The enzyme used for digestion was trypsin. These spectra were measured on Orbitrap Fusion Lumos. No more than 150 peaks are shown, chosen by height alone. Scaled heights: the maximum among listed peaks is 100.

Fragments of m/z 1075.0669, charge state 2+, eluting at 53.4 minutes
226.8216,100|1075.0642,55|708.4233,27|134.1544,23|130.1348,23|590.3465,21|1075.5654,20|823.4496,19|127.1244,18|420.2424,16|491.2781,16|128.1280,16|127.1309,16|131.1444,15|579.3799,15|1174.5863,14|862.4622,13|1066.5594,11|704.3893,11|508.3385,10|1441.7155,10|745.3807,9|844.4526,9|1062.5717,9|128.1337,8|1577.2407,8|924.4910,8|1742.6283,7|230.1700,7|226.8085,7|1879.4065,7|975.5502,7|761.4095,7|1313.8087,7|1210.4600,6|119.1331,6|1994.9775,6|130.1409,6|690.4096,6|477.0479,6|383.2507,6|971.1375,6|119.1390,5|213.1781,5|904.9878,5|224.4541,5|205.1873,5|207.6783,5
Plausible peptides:
1) (+304.21)-DAVNGTISYTN(+0.98)EAGK(+304.21)	99%
Mods: a TMTpro tag on the N-terminus, deamidation on N11 and a TMTpro tag on K15; Elemental formula: C80[13C]14H151N19[15N]4O33; Intensity explained: 66%; Measured neutral mass: 2148.119 Da; Residues whose order the peaks leave open: G14-K15
Identified fragments:
508.3385	y2
579.3799	y3
708.4233	y4
823.4496	y5
924.4910	y6
1174.5863	y8
420.2424	b1
491.2781	b2
590.3465	b3
704.3893	b4
761.4095	b5
862.4622	b6
975.5502	b7
1062.5717	b8
1441.7155	b11
690.4096	y4-H2O
844.4526	b6-H2O
1066.5594	parent-NH3²⁺
1075.0642	parent²⁺
127.1244	reporter
127.1309	reporter
128.1280	reporter
128.1337	reporter
130.1348	reporter
130.1409	reporter
131.1444	reporter
134.1544	reporter
1075.5654	parent²⁺ M+1